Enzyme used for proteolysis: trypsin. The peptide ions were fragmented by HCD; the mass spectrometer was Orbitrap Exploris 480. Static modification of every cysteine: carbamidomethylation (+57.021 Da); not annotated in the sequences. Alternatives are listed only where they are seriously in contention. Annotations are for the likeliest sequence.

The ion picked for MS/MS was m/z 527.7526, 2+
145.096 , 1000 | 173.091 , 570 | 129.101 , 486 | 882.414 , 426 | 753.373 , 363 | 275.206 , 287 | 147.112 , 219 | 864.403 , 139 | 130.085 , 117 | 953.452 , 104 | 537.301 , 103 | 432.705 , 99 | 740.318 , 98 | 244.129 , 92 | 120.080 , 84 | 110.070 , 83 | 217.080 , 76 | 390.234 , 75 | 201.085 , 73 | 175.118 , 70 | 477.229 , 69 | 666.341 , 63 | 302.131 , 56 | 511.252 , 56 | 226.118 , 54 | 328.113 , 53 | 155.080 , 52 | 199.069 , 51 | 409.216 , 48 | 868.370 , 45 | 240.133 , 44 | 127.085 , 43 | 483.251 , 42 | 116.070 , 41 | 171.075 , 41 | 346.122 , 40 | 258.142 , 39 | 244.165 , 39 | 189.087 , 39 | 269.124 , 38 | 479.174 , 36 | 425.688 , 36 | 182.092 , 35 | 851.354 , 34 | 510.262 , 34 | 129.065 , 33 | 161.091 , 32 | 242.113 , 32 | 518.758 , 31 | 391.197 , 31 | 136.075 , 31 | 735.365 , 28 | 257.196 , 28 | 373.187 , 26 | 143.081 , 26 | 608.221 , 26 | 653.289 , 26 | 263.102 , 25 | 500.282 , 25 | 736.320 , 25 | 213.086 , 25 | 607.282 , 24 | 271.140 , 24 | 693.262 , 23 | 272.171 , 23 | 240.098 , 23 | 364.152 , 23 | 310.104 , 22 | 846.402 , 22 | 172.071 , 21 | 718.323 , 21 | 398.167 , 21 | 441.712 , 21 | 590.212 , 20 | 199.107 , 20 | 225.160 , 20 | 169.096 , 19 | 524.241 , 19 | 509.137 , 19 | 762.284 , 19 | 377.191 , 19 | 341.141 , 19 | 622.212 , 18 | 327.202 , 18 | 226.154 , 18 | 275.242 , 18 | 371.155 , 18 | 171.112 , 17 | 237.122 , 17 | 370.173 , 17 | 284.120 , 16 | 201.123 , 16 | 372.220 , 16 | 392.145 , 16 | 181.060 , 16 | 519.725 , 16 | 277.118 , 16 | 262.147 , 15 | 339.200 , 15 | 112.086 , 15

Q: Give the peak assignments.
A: 147.112 (y1) | 275.206 (y2) | 390.234 (y3) | 537.301 (y4) | 666.341 (y5) | 753.373 (y6) | 377.191 (y6^2) | 882.414 (y7) | 441.712 (y7^2) | 953.452 (y8) | 477.229 (y8^2) | 173.091 (b2) | 302.131 (b3) | 129.101 (y1-H2O) | 130.085 (y1-NH3) | 257.196 (y2-H2O) | 372.220 (y3-H2O) | 735.365 (y6-H2O) | 864.403 (y7-H2O) | 432.705 (y7-H2O^2) | 155.080 (b2-H2O) | 284.120 (b3-H2O) | 371.155 (b4-H2O) | 762.284 (b7-H2O) | 145.096 (a2) | 189.087 (int ES-CO) | 199.069 (int ES-H2O) | 201.085 (int AE) | 217.080 (int ES) | 244.129 (int DK) | 263.102 (int FD) | 277.118 (int EF) | 328.113 (int ESE-H2O) | 346.122 (int ESE) | 391.197 (int FDK) | 392.145 (int EFD) | 479.174 (int SEFD) | 120.080 (imm(F))

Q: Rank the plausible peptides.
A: TAESEFDKK
Certainty: 99%
Next best: none found

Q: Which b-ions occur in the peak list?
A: b2 and b3.

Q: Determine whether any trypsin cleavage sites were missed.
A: Cleavage did not occur after K8; the total is 1.

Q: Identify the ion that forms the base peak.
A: Ion a2 is the peak at m/z 145.096: the first 2 residues (TA), charge 1+, minus CO.

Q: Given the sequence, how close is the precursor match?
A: The calculated value is m/z 527.7562, and the resulting error is -6.8 ppm.